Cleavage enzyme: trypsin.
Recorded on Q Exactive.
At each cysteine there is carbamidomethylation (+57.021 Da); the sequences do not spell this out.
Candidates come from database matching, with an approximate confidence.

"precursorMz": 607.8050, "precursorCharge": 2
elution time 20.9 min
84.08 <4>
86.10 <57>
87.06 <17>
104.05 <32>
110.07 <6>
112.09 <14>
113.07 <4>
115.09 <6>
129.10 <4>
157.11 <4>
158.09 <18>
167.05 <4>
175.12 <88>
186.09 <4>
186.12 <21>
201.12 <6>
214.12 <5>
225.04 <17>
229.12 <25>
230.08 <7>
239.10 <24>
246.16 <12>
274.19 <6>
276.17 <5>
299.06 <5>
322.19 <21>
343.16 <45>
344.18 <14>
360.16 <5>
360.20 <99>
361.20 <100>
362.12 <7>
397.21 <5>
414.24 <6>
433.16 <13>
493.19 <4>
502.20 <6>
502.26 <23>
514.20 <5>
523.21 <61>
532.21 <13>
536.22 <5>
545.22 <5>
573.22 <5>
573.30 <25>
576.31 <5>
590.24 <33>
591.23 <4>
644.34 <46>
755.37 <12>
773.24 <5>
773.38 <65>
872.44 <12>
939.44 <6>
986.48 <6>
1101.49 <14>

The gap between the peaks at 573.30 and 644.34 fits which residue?
Here the gap is 71.04, a match for alanine (A) with its residue mass of 71.04.

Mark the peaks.
175.12 [y1], 502.26 [y4], 573.30 [y5], 644.34 [y6], 773.38 [y7], 872.44 [y8], 986.48 [y9], 229.12 [b2], 343.16 [b3], 157.11 [y1-H2O], 158.09 [y1-NH3], 755.37 [y7-H2O], 201.12 [a2], 86.10 [imm. L/I], 87.06 [imm. N], 112.09 [imm. R-NH3]

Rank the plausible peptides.
IDNVEAAPTER
How sure: 0.99

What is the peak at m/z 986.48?
The signal at m/z 986.48 is annotated y9: the last 9 residues (NVEAAPTER), charge 1+.

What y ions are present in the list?
y1, y4, y5, y6, y7, y8 and y9.

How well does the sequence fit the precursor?
From the calculated m/z, 607.8042, an error of +1.3 ppm follows.

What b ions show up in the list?
b2 and b3.